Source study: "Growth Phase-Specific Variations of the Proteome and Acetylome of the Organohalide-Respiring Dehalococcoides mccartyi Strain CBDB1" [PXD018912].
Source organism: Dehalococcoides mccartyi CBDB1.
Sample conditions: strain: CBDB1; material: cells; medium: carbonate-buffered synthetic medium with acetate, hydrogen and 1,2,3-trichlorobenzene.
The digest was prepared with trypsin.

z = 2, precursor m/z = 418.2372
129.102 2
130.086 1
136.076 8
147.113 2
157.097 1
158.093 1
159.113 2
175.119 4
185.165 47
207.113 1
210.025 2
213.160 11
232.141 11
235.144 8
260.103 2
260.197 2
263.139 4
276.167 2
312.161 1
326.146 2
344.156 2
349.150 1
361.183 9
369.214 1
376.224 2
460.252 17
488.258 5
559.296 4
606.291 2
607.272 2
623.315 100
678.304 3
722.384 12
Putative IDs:
* LVYVEGR: 0.99
Molecular formula: C38H62N10O11; Monoisotopic mass: 834.4600 Da; Share of listed intensity explained: 87%; Backbone bonds with an ion: 6 of 6; Protein match: Single-stranded DNA-binding protein (ssb, A0A916P517); Order taken from the database: none
Annotation:
  136.076 imm. Y
  158.093 y1-NH3
  175.119 y1
  185.165 a2
  213.160 b2
  232.141 y2
  235.144 internal-VY-CO
  263.139 internal-VY
  312.161 y5(2+)
  344.156 y3-NH3
  361.183 y3
  376.224 b3
  460.252 y4
  606.291 y5-NH3
  623.315 y5
  722.384 y6